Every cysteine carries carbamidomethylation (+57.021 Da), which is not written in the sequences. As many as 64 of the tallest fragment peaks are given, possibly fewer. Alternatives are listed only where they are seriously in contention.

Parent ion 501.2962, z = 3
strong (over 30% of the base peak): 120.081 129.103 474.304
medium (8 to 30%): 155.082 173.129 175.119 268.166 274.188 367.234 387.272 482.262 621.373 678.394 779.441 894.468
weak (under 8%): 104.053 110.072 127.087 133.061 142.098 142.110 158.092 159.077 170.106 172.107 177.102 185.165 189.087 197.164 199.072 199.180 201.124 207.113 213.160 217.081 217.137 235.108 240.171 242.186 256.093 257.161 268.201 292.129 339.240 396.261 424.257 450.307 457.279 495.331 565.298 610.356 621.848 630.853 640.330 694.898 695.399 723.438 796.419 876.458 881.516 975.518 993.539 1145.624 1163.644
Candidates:
1. IKPGLVDTGFSLVR: high
Formula: C69H116N18O19
Precursor mass error: +0.2 ppm
Intensity explained: 71%
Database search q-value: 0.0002
Measured neutral mass: 1500.867 Da
Peptide ends: one end was not made by the enzyme
Peak assignments:
F immonium	120.081
y_4	474.304
y_6	678.394
internal-PG	155.082
internal-PGL	268.166
y_1	175.119
y_5	621.373
y_8	894.468
internal-PGLVD	482.262
y_7	779.441
y_3	387.272
y_2	274.188
internal-PGLV	367.234
internal-SL-28	173.129
b_3	339.240
b_2	242.186
y_8-18	876.458
y_2-17	257.161
y_9	993.539
internal-LV-28	185.165
b_9	881.516
internal-SL	201.124
internal-TG	159.077
internal-PG-28	127.087
y_11	1163.644
internal-DT-28	189.087
y_12^2+	630.853
b_7	723.438
y_9-18	975.518
b_4	396.261
internal-DT	217.081
y_12-18^2+	621.848
internal-FS	235.108
y_1-17	158.092
internal-FS-28	207.113
y_11-18	1145.624
y_13^2+ isotope	695.399
internal-DT-18	199.072
internal-GFS	292.129
internal-LV	213.160
y_13^2+	694.898
y_4-17	457.279

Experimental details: The enzyme used for digestion was trypsin. Instrument: Q Exactive HF (fragmentation by HCD).